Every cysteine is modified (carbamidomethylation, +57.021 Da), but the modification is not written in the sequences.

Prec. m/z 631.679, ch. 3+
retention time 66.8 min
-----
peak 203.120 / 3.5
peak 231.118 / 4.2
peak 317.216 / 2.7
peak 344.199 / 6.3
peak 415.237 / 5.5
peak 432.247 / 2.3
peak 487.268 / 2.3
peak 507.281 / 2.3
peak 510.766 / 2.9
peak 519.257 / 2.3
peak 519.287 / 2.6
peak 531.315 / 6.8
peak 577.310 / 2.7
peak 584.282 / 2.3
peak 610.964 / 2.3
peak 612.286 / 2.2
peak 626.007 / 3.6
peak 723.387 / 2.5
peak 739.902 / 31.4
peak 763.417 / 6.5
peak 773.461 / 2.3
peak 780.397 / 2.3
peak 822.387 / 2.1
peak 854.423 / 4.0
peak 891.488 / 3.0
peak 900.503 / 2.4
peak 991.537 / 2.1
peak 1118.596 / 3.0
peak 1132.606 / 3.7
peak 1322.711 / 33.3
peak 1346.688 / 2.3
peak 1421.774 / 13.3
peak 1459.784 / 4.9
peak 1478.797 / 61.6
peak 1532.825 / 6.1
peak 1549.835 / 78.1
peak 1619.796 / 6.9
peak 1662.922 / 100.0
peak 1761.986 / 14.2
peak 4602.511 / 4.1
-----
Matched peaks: y3 317.216 | y4 432.247 | y5 531.315 | y8 900.503 | y9 2+ 519.287 | y12 1322.711 | y13 1421.774 | y14 1478.797 | y14 2+ 739.902 | y15 1549.835 | y16 1662.922 | y17 1761.986 | b2 231.118 | b3 344.199 | b4 415.237 | y15-NH3 1532.825 | b15-NH3 2+ 780.397 | a2 203.120 | precursor-NH3 3+ 626.007
Peptide: MVLAGVGIDHQQLVDLGK (confident, 99%)
Theoretical neutral mass: 1892.0190 Da | Intensity explained: 85% | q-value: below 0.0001 | Neutral mass: 1892.015 Da

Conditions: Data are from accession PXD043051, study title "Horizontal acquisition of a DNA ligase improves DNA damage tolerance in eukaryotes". This one is from Adineta vaga. Sample conditions: material: whole animal soluble protein extract. Digest: trypsin. Acquired on timsTOF Pro.